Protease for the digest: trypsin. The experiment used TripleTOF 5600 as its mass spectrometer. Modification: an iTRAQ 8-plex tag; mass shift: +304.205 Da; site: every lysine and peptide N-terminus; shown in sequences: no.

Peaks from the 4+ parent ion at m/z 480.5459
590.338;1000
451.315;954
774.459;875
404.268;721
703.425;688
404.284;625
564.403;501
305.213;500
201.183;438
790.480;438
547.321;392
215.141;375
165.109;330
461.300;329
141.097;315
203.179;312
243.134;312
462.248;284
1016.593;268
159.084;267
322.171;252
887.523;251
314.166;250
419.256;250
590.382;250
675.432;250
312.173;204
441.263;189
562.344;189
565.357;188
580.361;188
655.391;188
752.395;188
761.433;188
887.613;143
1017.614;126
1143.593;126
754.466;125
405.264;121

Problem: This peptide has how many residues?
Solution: Peptide length = 12 residues.

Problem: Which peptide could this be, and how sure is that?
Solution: VGELALELPEIK
P(correct): 99%
Alternative assignments: none close

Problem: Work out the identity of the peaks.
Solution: int. EL-CO = 215.141, int. EL = 243.134, whole tag = 305.213, int. ELA = 314.166, b1 = 404.284, y1 = 451.315, b2 = 461.300, a3 = 562.344, y2 = 564.403, b3 = 590.338, y3-H2O = 675.432, b4 = 703.425, b5 = 774.459, y4 = 790.480, b6 = 887.523, b7 = 1016.593

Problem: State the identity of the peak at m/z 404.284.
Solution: The annotation at m/z 404.284 is b1, which stands for the first residue (V), charge 1+.